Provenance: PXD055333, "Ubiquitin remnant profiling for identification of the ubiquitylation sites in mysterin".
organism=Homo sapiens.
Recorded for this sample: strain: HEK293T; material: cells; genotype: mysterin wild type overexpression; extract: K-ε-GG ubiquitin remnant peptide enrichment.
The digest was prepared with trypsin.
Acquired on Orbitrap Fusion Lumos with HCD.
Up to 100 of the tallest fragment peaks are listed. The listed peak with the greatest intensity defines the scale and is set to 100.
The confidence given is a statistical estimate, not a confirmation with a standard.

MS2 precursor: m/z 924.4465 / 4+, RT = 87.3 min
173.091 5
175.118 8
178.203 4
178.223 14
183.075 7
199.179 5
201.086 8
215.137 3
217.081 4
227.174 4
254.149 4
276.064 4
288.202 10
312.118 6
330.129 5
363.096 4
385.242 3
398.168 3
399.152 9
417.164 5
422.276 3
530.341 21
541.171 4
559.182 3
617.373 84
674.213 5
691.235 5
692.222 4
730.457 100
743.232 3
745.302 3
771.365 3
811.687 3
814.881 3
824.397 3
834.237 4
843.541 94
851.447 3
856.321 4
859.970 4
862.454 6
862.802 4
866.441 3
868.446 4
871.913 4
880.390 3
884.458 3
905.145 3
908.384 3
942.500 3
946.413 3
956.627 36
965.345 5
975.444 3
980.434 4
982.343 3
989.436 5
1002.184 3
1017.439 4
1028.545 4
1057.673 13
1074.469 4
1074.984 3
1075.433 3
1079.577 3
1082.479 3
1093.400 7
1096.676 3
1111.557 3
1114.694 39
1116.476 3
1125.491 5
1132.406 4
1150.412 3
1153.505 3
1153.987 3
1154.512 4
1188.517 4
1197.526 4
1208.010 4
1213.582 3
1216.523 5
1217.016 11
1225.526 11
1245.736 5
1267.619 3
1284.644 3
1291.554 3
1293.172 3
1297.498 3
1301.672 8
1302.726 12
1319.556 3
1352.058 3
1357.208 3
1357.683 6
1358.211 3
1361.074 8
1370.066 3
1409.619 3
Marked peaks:
  175.118 y1 +R
  288.202 y2 +I
  530.341 y3 +K[GG]
  617.373 y4 +S
  730.457 y5 +I
  843.541 y6 +L
  422.276 y6 2+
  956.627 y7 +L
  1057.673 y8 +T
  1114.694 y9 +G
  1245.736 y10 +M
  859.970 y17 2+
  1028.545 y20 2+ +HSL
  1301.672 y25 2+
  201.086 b2 +EA
  330.129 b3 +E
  417.164 b4 +S
  692.222 b6 +C[Carbamidomethyl]D
  965.345 b8 +C[Carbamidomethyl]L
  1093.400 b9 +Q
  1150.412 b10 +G
  1297.498 b11 +F
  1017.439 b18 2+
  1074.469 b20 2+ +GG
  1153.505 b22 2+ +TG
  1225.526 b24 2+ +SG
  1319.556 b26 2+ +MG
  1370.066 b27 2+ +T
  1096.676 y9-H2O
  851.447 y17-NH3 2+
  1293.172 y25-NH3 2+
  1357.208 y26-NH3 2+
  183.075 b2-H2O
  312.118 b3-H2O
  399.152 b4-H2O
  559.182 b5-H2O
  674.213 b6-H2O
  834.237 b7-H2O
  1132.406 b10-H2O
  1116.476 b21-NH3 2+
  1188.517 b23-NH3 2+
  1216.523 b24-H2O 2+
  1217.016 b24-NH3 2+
  1361.074 b27-H2O 2+
  173.091 a2
  199.179 int LL-CO
  215.137 int LT
  217.081 int ES
  227.174 int LL
  276.064 int C[Carbamidomethyl]D
  363.096 int SC[Carbamidomethyl]D
  385.242 int GTLL
Assignment: EAESC[Carbamidomethyl]DC[Carbamidomethyl]LQGFQLTHSLGGGTGSGMGTLLISK[GG]IR, 0.75 / EAESC[Carbamidomethyl]DC[Carbamidomethyl]LQGFQLTHSLGGGTGSGMGTLLLSK[GG]IR, 0.25